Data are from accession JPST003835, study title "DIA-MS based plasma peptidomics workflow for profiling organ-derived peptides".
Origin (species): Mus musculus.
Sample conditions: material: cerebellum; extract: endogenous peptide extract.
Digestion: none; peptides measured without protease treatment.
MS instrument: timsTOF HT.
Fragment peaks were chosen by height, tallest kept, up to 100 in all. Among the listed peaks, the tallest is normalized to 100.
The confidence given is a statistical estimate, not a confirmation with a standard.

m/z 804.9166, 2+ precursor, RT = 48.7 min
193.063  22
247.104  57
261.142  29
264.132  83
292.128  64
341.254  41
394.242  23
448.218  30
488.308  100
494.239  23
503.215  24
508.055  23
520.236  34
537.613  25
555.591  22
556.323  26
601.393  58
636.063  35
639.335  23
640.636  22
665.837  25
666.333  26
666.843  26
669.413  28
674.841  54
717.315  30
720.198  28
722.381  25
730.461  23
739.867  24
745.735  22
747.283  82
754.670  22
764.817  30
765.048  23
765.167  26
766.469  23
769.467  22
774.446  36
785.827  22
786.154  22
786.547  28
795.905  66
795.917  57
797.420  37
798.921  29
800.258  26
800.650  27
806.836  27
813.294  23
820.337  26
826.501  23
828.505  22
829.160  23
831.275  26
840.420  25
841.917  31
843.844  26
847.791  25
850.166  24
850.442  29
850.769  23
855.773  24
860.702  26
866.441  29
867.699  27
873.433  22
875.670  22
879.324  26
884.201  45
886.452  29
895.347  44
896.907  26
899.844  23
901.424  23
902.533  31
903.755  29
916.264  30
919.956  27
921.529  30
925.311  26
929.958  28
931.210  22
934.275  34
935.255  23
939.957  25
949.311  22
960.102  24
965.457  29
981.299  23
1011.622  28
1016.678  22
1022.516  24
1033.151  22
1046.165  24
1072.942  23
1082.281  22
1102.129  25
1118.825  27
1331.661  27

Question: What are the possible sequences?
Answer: QYLDEDMLLKVLE, probability 90%

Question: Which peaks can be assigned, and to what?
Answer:
mz,ion
261.142,y2
488.308,y4
601.393,y5
292.128,b2
520.236,b4
895.347,b7
674.841,b11²⁺
503.215,b4-NH3
747.283,b6-NH3
1331.661,b11-NH3
665.837,b11-H2O²⁺
666.333,b11-NH3²⁺
722.381,b12-H2O²⁺
264.132,a2
795.905,prec-H2O²⁺
341.254,int. LKV

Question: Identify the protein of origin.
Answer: Secretogranin-2 (Scg2, Q03517), residues 583 to 595.